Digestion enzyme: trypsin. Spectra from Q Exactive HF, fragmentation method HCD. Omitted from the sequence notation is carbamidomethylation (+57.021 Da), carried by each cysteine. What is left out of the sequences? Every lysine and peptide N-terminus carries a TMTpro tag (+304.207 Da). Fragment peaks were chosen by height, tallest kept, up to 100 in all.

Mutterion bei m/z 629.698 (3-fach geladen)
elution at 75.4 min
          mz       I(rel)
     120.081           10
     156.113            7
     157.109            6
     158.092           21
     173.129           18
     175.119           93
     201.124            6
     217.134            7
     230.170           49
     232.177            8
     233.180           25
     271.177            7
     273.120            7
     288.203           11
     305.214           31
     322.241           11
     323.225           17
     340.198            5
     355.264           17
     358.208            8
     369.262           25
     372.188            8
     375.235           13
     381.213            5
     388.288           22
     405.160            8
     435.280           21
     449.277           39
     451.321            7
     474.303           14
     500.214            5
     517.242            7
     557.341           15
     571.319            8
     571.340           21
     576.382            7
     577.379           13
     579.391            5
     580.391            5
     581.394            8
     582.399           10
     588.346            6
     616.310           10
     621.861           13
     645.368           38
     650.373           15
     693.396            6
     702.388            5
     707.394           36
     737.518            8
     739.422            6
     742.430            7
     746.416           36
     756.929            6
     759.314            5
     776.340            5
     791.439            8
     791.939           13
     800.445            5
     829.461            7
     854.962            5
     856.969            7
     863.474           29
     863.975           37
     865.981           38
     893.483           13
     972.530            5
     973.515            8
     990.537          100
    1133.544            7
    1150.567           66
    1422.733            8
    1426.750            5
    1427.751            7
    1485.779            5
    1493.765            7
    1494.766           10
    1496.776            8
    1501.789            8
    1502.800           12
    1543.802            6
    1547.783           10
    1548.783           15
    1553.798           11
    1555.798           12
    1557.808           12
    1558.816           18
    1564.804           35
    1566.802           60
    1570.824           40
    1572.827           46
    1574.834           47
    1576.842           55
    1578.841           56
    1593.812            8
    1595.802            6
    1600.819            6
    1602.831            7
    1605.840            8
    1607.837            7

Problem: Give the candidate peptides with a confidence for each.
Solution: KCPFTGNVSIR - 99%

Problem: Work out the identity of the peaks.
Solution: [(175.119, "y1"), (288.203, "y2"), (375.235, "y3"), (474.303, "y4"), (588.346, "y5"), (645.368, "y6"), (746.416, "y7"), (893.483, "y8"), (990.537, "y9"), (1150.567, "y10"), (737.518, "b1"), (369.262, "b1 2+"), (449.277, "b2 2+"), (571.340, "b4 2+"), (621.861, "b5 2+"), (650.373, "b6 2+"), (707.394, "b7 2+"), (756.929, "b8 2+"), (800.445, "b9 2+"), (157.109, "y1-H2O"), (158.092, "y1-NH3"), (271.177, "y2-NH3"), (358.208, "y3-NH3"), (571.319, "y5-NH3"), (972.530, "y9-H2O"), (973.515, "y9-NH3"), (1133.544, "y10-NH3"), (791.439, "b9-H2O 2+"), (273.120, "TGN internal"), (372.188, "TGNV internal"), (405.160, "CPF internal"), (517.242, "PFTGN internal"), (616.310, "PFTGNV internal"), (120.081, "imm. F"), (305.214, "tag ion"), (791.939, "b9-H2O 2+ 13C")]

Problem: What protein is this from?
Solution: Small ribosomal subunit protein uS17 (Rps11, P62281), residues 59 to 69 (shared; other genes: 1).